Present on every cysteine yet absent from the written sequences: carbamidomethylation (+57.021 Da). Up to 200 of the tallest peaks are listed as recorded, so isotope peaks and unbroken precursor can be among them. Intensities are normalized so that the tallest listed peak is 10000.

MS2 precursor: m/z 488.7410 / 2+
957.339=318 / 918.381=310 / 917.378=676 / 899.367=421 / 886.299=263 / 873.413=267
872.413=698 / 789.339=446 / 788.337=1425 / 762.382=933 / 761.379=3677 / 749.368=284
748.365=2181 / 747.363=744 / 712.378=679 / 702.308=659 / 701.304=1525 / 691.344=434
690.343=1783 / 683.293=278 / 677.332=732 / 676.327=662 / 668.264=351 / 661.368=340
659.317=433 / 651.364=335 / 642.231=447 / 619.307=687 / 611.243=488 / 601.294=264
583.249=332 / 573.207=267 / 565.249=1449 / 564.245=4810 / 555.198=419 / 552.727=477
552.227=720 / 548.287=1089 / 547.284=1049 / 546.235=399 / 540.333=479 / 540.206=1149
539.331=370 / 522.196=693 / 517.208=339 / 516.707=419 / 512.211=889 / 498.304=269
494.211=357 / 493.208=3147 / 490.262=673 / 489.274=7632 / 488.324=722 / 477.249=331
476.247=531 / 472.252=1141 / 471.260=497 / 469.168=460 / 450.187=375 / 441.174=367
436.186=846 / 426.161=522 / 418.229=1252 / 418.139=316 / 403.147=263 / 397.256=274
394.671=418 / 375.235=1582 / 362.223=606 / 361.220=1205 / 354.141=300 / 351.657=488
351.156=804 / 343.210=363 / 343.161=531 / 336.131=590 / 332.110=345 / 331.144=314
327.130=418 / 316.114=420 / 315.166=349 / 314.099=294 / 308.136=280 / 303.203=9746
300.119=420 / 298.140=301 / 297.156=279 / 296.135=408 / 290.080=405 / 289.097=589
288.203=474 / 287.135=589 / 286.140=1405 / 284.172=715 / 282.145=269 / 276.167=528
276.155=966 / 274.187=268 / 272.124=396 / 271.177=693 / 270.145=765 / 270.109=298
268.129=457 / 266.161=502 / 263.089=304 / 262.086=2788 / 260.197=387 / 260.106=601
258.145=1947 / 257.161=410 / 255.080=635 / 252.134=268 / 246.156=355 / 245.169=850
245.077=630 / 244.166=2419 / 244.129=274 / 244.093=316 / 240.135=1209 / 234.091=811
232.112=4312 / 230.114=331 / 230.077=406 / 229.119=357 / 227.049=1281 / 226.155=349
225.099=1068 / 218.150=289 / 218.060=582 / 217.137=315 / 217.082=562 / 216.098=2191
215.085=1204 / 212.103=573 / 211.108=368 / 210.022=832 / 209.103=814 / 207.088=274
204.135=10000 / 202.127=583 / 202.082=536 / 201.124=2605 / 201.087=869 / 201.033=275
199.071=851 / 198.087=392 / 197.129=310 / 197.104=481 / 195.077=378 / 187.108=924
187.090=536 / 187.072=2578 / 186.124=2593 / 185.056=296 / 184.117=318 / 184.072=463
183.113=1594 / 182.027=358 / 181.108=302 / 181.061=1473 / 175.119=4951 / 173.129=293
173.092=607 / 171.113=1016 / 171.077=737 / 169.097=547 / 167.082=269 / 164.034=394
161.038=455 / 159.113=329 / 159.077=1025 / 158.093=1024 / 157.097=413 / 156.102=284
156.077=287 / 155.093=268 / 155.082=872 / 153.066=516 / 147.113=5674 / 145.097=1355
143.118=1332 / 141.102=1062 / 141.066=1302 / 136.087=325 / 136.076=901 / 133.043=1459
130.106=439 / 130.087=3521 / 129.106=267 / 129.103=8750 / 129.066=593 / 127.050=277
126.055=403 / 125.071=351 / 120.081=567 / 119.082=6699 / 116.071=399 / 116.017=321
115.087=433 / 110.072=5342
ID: SQAAEDSLR (good)
Mods: none
Chemical formula: C38H65N13O17
Error: +5.4 ppm
Matched intensity: 11%
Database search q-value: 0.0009
Protein: FH1/FH2 domain-containing protein 1 (Fhod1, Q6P9Q4)
Protein positions: 938-946
Observed mass: 975.467 Da
Order not shown by the fragments: S1-Q2, E5-D6
Annotation: y1 = 175.119, y2 = 288.203, y3 = 375.235, y5 = 619.307, y6 = 690.343, y7 = 761.379, b2 = 216.098, b3 = 287.135, y1-NH3 = 158.093, y2-NH3 = 271.177, y4-H2O = 472.252, y5-H2O = 601.294, y8-NH3 = 872.413, b2-H2O = 198.087, b2-NH3 = 199.071, b3-NH3 = 270.109, y6 M+1 = 691.344, y7 M+1 = 762.382, y8-NH3 M+1 = 873.413
Apparently also in the isolation window: TCVADESHAGCEK/3 at m/z 488.54, with y1 = 147.113, b2 = 262.086, y2 = 276.155, y3 = 436.186, y4 = 493.208, y5 = 564.245, y6 = 701.304, y7 = 788.337, y8 = 917.378

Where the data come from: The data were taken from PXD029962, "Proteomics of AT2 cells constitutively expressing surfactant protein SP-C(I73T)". Sample organism: Mus musculus. Sample details: strain: C57BL/6J; material: isolated lung alveolar type 2 cells; genotype: wild type (WT/CreERT). Protease: trypsin. Note that the data were acquired on Q Exactive HF with HCD fragmentation.